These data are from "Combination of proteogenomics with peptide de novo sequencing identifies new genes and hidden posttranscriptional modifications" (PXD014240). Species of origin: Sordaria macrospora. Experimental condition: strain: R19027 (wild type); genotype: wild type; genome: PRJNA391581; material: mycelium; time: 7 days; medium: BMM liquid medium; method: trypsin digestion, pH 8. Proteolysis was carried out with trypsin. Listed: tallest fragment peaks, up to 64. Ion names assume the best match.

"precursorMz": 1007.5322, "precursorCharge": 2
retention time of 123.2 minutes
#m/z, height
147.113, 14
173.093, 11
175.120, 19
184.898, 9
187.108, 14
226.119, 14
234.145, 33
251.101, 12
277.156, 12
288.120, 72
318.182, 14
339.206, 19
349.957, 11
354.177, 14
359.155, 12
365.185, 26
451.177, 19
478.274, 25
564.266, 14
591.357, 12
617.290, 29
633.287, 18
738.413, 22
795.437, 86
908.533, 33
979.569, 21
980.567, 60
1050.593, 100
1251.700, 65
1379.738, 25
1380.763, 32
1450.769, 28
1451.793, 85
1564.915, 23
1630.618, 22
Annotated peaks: 147.113 is y1 +K, 234.145 is y2 +S, 365.185 is y3 +M, 478.274 is y4 +I, 591.357 is y5 +I, 738.413 is y6 +F, 795.437 is y7 +G, 908.533 is y8 +L, 979.569 is y9 +A, 1050.593 is y10 +A, 1379.738 is y13 +ESL, 1450.769 is y14 +A, 173.093 is b2 +TA, 288.120 is b3 +D, 451.177 is b4 +Y, 564.266 is b5 +L, 617.290 is b6-H2O, 277.156 is YL internal, 318.182 is LGF internal
Ranked matches:
* TADYLAESLAALGFIIMSK	0.99
Modified residues: none; Monoisotopic mass: 2013.0493 Da; Mass error: +0.3 ppm; Explained intensity: 58%; Source protein: Glutamate decarboxylase (SMACR_12755, A0A8S8ZNC3); Protein positions: 374-392; Organism: Sordaria macrospora; Measured neutral mass: 2013.050 Da; Residues the ladder does not order: T1-A2, E7-L9